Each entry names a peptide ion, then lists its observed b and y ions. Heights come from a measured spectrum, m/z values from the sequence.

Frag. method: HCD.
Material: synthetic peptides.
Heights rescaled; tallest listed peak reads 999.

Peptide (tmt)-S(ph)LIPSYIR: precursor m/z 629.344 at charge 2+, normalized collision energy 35
mz:175.119 | RelativeIntensity:579 | id:y1+
mz:288.203 | RelativeIntensity:50 | id:y2+
mz:397.169 | RelativeIntensity:260 | id:b1+
mz:451.266 | RelativeIntensity:40 | id:y3+
mz:510.253 | RelativeIntensity:60 | id:b2+
mz:538.298 | RelativeIntensity:40 | id:y4+
mz:623.337 | RelativeIntensity:609 | id:b3+
mz:635.351 | RelativeIntensity:999 | id:y5+
mz:748.435 | RelativeIntensity:160 | id:y6+
mz:807.422 | RelativeIntensity:40 | id:b5+
mz:861.519 | RelativeIntensity:240 | id:y7+
mz:970.485 | RelativeIntensity:40 | id:b6+
mz:1083.569 | RelativeIntensity:40 | id:b7+

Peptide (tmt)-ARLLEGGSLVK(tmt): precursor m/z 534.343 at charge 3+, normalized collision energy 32
mz:229.158 | RelativeIntensity:127 | id:b2++
mz:238.176 | RelativeIntensity:36 | id:y2++
mz:285.700 | RelativeIntensity:54 | id:b3++
mz:294.718 | RelativeIntensity:36 | id:y3++
mz:301.207 | RelativeIntensity:36 | id:b1+
mz:342.242 | RelativeIntensity:73 | id:b4++
mz:376.276 | RelativeIntensity:908 | id:y1+
mz:406.763 | RelativeIntensity:563 | id:b5++
mz:435.274 | RelativeIntensity:109 | id:b6++
mz:463.785 | RelativeIntensity:127 | id:b7++
mz:475.344 | RelativeIntensity:999 | id:y2+
mz:507.301 | RelativeIntensity:363 | id:b8++
mz:563.843 | RelativeIntensity:563 | id:b9++
mz:588.428 | RelativeIntensity:254 | id:y3+
mz:613.377 | RelativeIntensity:327 | id:b10++
mz:650.911 | RelativeIntensity:54 | id:y10++
mz:675.460 | RelativeIntensity:109 | id:y4+
mz:683.477 | RelativeIntensity:18 | id:b4+
mz:732.482 | RelativeIntensity:109 | id:y5+
mz:789.503 | RelativeIntensity:418 | id:y6+
mz:812.519 | RelativeIntensity:73 | id:b5+
mz:869.541 | RelativeIntensity:18 | id:b6+
mz:918.546 | RelativeIntensity:73 | id:y7+
mz:1013.594 | RelativeIntensity:109 | id:b8+
mz:1031.630 | RelativeIntensity:36 | id:y8+
mz:1126.678 | RelativeIntensity:127 | id:b9+
mz:1144.714 | RelativeIntensity:36 | id:y9+
mz:1225.747 | RelativeIntensity:91 | id:b10+

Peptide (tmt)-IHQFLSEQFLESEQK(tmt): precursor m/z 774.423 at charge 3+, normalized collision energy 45
mz:240.660 | RelativeIntensity:90 | id:b2++
mz:304.690 | RelativeIntensity:999 | id:b3++
mz:343.254 | RelativeIntensity:539 | id:b1+
mz:376.276 | RelativeIntensity:420 | id:y1+
mz:378.224 | RelativeIntensity:390 | id:b4++
mz:434.766 | RelativeIntensity:90 | id:b5++
mz:478.282 | RelativeIntensity:60 | id:b6++
mz:480.313 | RelativeIntensity:919 | id:b2+
mz:504.334 | RelativeIntensity:220 | id:y2+
mz:542.803 | RelativeIntensity:30 | id:b7++
mz:608.372 | RelativeIntensity:579 | id:b3+
mz:633.377 | RelativeIntensity:90 | id:y3+
mz:720.409 | RelativeIntensity:160 | id:y4+
mz:755.440 | RelativeIntensity:260 | id:b4+
mz:849.452 | RelativeIntensity:70 | id:y5+
mz:868.524 | RelativeIntensity:80 | id:b5+
mz:955.556 | RelativeIntensity:30 | id:b6+
mz:962.536 | RelativeIntensity:30 | id:y6+
mz:1084.599 | RelativeIntensity:40 | id:b7+
mz:1212.657 | RelativeIntensity:10 | id:b8+

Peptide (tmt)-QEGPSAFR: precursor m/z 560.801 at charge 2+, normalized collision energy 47
mz:175.119 | RelativeIntensity:999 | id:y1+
mz:322.187 | RelativeIntensity:110 | id:y2+
mz:358.229 | RelativeIntensity:490 | id:b1+
mz:393.224 | RelativeIntensity:80 | id:y3+
mz:480.257 | RelativeIntensity:30 | id:y4+
mz:487.271 | RelativeIntensity:430 | id:b2+
mz:544.293 | RelativeIntensity:579 | id:b3+
mz:577.309 | RelativeIntensity:100 | id:y5+
mz:634.331 | RelativeIntensity:490 | id:y6+
mz:641.346 | RelativeIntensity:50 | id:b4+
mz:728.378 | RelativeIntensity:380 | id:b5+
mz:763.373 | RelativeIntensity:130 | id:y7+
mz:799.415 | RelativeIntensity:110 | id:b6+

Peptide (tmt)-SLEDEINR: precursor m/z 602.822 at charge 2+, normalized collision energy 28
mz:175.119 | RelativeIntensity:346 | id:y1+
mz:289.162 | RelativeIntensity:38 | id:y2+
mz:317.202 | RelativeIntensity:115 | id:b1+
mz:402.246 | RelativeIntensity:307 | id:y3+
mz:430.286 | RelativeIntensity:77 | id:b2+
mz:531.289 | RelativeIntensity:999 | id:y4+
mz:559.329 | RelativeIntensity:211 | id:b3+
mz:646.315 | RelativeIntensity:154 | id:y5+
mz:674.356 | RelativeIntensity:922 | id:b4+
mz:803.398 | RelativeIntensity:384 | id:b5+
mz:916.482 | RelativeIntensity:173 | id:b6+
mz:1030.525 | RelativeIntensity:154 | id:b7+

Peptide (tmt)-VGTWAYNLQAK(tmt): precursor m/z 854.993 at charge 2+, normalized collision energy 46
mz:329.239 | RelativeIntensity:649 | id:b1+
mz:376.276 | RelativeIntensity:490 | id:y1+
mz:386.260 | RelativeIntensity:759 | id:b2+
mz:447.313 | RelativeIntensity:390 | id:y2+
mz:487.308 | RelativeIntensity:999 | id:b3+
mz:575.371 | RelativeIntensity:150 | id:y3+
mz:673.387 | RelativeIntensity:629 | id:b4+
mz:688.456 | RelativeIntensity:90 | id:y4+
mz:744.424 | RelativeIntensity:529 | id:b5+
mz:802.498 | RelativeIntensity:50 | id:y5+
mz:907.488 | RelativeIntensity:140 | id:b6+
mz:965.562 | RelativeIntensity:20 | id:y6+
mz:1021.530 | RelativeIntensity:160 | id:b7+
mz:1036.599 | RelativeIntensity:20 | id:y7+

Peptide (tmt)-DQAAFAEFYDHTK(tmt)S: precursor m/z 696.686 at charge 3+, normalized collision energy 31
mz:345.197 | RelativeIntensity:100 | id:b1+
mz:351.211 | RelativeIntensity:799 | id:y4++
mz:408.724 | RelativeIntensity:340 | id:y5++
mz:463.308 | RelativeIntensity:599 | id:y2+
mz:473.256 | RelativeIntensity:70 | id:b2+
mz:490.256 | RelativeIntensity:360 | id:y6++
mz:544.293 | RelativeIntensity:210 | id:b3+
mz:563.790 | RelativeIntensity:509 | id:y7++
mz:564.355 | RelativeIntensity:939 | id:y3+
mz:615.330 | RelativeIntensity:739 | id:b4+
mz:628.311 | RelativeIntensity:90 | id:y8++
mz:663.830 | RelativeIntensity:90 | id:y9++
mz:701.414 | RelativeIntensity:759 | id:y4+
mz:762.398 | RelativeIntensity:559 | id:b5+
mz:762.852 | RelativeIntensity:250 | id:b11++
mz:772.883 | RelativeIntensity:50 | id:y11++
mz:813.375 | RelativeIntensity:220 | id:b12++
mz:816.441 | RelativeIntensity:659 | id:y5+
mz:833.435 | RelativeIntensity:410 | id:b6+
mz:962.478 | RelativeIntensity:999 | id:b7+
mz:979.505 | RelativeIntensity:370 | id:y6+
mz:1109.547 | RelativeIntensity:280 | id:b8+
mz:1126.573 | RelativeIntensity:130 | id:y7+
mz:1272.610 | RelativeIntensity:60 | id:b9+
mz:1387.637 | RelativeIntensity:170 | id:b10+

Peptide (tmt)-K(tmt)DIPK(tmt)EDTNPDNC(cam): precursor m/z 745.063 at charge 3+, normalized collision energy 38
mz:179.048 | RelativeIntensity:250 | id:y1+
mz:293.091 | RelativeIntensity:160 | id:y2+
mz:294.218 | RelativeIntensity:30 | id:b1++
mz:351.731 | RelativeIntensity:999 | id:b2++
mz:408.118 | RelativeIntensity:30 | id:y3+
mz:408.273 | RelativeIntensity:160 | id:b3++
mz:456.800 | RelativeIntensity:10 | id:b4++
mz:505.171 | RelativeIntensity:200 | id:y4+
mz:587.428 | RelativeIntensity:50 | id:b1+
mz:635.429 | RelativeIntensity:60 | id:b5++
mz:699.950 | RelativeIntensity:60 | id:b6++
mz:702.455 | RelativeIntensity:250 | id:b2+
mz:757.463 | RelativeIntensity:330 | id:b7++
mz:807.987 | RelativeIntensity:60 | id:b8++
mz:815.539 | RelativeIntensity:80 | id:b3+
mz:865.009 | RelativeIntensity:380 | id:b9++
mz:913.535 | RelativeIntensity:10 | id:b10++
mz:971.048 | RelativeIntensity:80 | id:b11++
mz:1028.070 | RelativeIntensity:30 | id:b12++

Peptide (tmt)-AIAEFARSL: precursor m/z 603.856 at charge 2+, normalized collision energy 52
mz:132.102 | RelativeIntensity:130 | id:y1+
mz:219.134 | RelativeIntensity:140 | id:y2+
mz:301.207 | RelativeIntensity:999 | id:b1+
mz:375.235 | RelativeIntensity:50 | id:y3+
mz:414.291 | RelativeIntensity:699 | id:b2+
mz:446.272 | RelativeIntensity:40 | id:y4+
mz:485.328 | RelativeIntensity:689 | id:b3+
mz:593.341 | RelativeIntensity:80 | id:y5+
mz:614.371 | RelativeIntensity:749 | id:b4+
mz:722.383 | RelativeIntensity:10 | id:y6+
mz:761.440 | RelativeIntensity:80 | id:b5+
mz:793.420 | RelativeIntensity:50 | id:y7+
mz:832.477 | RelativeIntensity:20 | id:b6+

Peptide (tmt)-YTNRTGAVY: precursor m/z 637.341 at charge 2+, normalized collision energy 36
mz:182.081 | RelativeIntensity:603 | id:y1+
mz:281.150 | RelativeIntensity:344 | id:y2+
mz:382.716 | RelativeIntensity:448 | id:b4++
mz:393.234 | RelativeIntensity:568 | id:b1+
mz:433.240 | RelativeIntensity:103 | id:b5++
mz:494.281 | RelativeIntensity:310 | id:b2+
mz:497.269 | RelativeIntensity:792 | id:b7++
mz:546.804 | RelativeIntensity:999 | id:b8++
mz:608.324 | RelativeIntensity:396 | id:b3+
mz:666.357 | RelativeIntensity:155 | id:y6+
mz:780.400 | RelativeIntensity:258 | id:y7+
mz:881.448 | RelativeIntensity:930 | id:y8+
mz:922.494 | RelativeIntensity:86 | id:b6+
mz:993.531 | RelativeIntensity:241 | id:b7+
mz:1092.600 | RelativeIntensity:34 | id:b8+

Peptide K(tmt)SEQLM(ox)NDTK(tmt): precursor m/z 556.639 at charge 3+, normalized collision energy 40
mz:376.276 | RelativeIntensity:609 | id:y1+
mz:445.297 | RelativeIntensity:470 | id:b2+
mz:477.323 | RelativeIntensity:999 | id:y2+
mz:547.789 | RelativeIntensity:140 | id:y7++
mz:574.340 | RelativeIntensity:809 | id:b3+
mz:592.350 | RelativeIntensity:270 | id:y3+
mz:702.398 | RelativeIntensity:889 | id:b4+
mz:706.393 | RelativeIntensity:480 | id:y4+
mz:815.482 | RelativeIntensity:110 | id:b5+
mz:853.429 | RelativeIntensity:70 | id:y5+

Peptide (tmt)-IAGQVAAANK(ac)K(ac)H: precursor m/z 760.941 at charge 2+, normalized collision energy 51
mz:156.077 | RelativeIntensity:999 | id:y1+
mz:326.182 | RelativeIntensity:80 | id:y2+
mz:343.254 | RelativeIntensity:440 | id:b1+
mz:414.291 | RelativeIntensity:240 | id:b2+
mz:471.313 | RelativeIntensity:250 | id:b3+
mz:599.371 | RelativeIntensity:569 | id:b4+
mz:698.440 | RelativeIntensity:180 | id:b5+
mz:769.477 | RelativeIntensity:120 | id:b6+
mz:840.514 | RelativeIntensity:40 | id:b7+

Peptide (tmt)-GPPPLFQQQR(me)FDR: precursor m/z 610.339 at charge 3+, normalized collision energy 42
mz:175.119 | RelativeIntensity:789 | id:y1+
mz:219.111 | RelativeIntensity:80 | id:y3++
mz:287.192 | RelativeIntensity:999 | id:b1+
mz:290.146 | RelativeIntensity:50 | id:y2+
mz:384.244 | RelativeIntensity:789 | id:b2+
mz:437.214 | RelativeIntensity:90 | id:y3+
mz:481.297 | RelativeIntensity:50 | id:b3+
mz:569.791 | RelativeIntensity:30 | id:y8++
mz:626.333 | RelativeIntensity:20 | id:y9++
mz:674.860 | RelativeIntensity:60 | id:y10++
mz:691.434 | RelativeIntensity:380 | id:b5+
mz:723.386 | RelativeIntensity:100 | id:y11++
mz:771.912 | RelativeIntensity:80 | id:y12++
mz:827.949 | RelativeIntensity:80 | id:b12++
mz:966.561 | RelativeIntensity:20 | id:b7+
mz:1348.712 | RelativeIntensity:10 | id:y10+

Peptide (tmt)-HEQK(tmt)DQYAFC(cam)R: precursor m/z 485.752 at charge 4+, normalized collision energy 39
mz:175.119 | RelativeIntensity:749 | id:y1+
mz:184.118 | RelativeIntensity:190 | id:b1++
mz:248.639 | RelativeIntensity:140 | id:b2++
mz:312.669 | RelativeIntensity:360 | id:b3++
mz:327.868 | RelativeIntensity:340 | id:b4+++
mz:335.150 | RelativeIntensity:220 | id:y2+
mz:366.210 | RelativeIntensity:899 | id:b5+++
mz:367.229 | RelativeIntensity:739 | id:b1+
mz:408.896 | RelativeIntensity:230 | id:b6+++
mz:463.251 | RelativeIntensity:60 | id:b7+++
mz:482.218 | RelativeIntensity:649 | id:y3+
mz:491.298 | RelativeIntensity:230 | id:b4++
mz:496.272 | RelativeIntensity:400 | id:b2+
mz:548.811 | RelativeIntensity:969 | id:b5++
mz:553.255 | RelativeIntensity:999 | id:y4+
mz:612.841 | RelativeIntensity:589 | id:b6++
mz:658.835 | RelativeIntensity:160 | id:y8++
mz:694.372 | RelativeIntensity:110 | id:b7++
mz:716.318 | RelativeIntensity:400 | id:y5+
mz:844.377 | RelativeIntensity:130 | id:y6+